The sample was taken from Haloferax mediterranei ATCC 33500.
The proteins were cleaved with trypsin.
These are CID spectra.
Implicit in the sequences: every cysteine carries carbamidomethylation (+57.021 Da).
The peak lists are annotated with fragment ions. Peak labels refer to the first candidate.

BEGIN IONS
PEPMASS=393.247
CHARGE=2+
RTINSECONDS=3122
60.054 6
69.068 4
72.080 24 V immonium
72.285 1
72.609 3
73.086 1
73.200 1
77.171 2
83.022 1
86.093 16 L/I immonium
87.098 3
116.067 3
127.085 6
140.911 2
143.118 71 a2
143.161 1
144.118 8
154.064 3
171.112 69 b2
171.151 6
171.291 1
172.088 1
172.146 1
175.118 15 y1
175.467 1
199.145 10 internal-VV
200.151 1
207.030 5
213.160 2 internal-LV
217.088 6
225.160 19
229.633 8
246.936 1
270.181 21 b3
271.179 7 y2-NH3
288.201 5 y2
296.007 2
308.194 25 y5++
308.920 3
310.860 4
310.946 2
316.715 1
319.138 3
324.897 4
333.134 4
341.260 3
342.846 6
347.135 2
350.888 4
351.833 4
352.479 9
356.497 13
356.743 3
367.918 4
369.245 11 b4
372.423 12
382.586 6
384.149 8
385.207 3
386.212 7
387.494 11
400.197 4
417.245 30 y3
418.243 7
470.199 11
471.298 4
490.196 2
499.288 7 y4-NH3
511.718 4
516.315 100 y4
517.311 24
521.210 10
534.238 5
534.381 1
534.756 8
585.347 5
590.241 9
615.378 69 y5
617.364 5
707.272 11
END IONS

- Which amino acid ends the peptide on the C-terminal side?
  The residue is arginine (R).

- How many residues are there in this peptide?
  Residues: 7.

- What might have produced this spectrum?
  GLVVELR 98%

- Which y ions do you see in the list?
  y1, y2, y3, y4 and y5.